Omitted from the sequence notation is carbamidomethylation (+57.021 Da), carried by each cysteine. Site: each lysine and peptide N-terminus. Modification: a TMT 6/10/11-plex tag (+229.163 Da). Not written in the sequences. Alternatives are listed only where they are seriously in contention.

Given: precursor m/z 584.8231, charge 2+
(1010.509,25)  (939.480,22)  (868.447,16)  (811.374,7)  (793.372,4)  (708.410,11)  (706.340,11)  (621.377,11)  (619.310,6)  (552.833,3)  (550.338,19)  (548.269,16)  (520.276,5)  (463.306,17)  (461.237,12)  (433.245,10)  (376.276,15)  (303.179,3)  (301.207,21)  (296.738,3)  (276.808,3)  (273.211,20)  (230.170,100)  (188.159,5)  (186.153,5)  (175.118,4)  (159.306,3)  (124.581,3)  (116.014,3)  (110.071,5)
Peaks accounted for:
- y1, 376.276
- y2, 463.306
- y3, 550.338
- y4, 621.377
- y5, 708.410
- y6, 868.447
- b1, 301.207
- b2, 461.237
- b3, 548.269
- b4, 619.310
- b5, 706.340
- b6, 793.372
- a1, 273.211
- a2, 433.245
- a3, 520.276
- tag ion, 230.170
Top hit: ACSASSK
Probability correct: 99%
Formula: C42[13C]8H87N11[15N]2O16S; Error: -0.6 ppm; Matched intensity: 76%; Backbone bonds with an ion: 6 of 6; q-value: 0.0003; Observed mass: 1167.632 Da

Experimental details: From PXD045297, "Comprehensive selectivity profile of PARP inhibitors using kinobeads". The sample was prepared from Homo sapiens. Recorded for this sample: material: lysate mix of HEK293, K-562, HepG2 cells and placenta; method: kinobeads pull-down, TMT labelled. Enzyme: trypsin.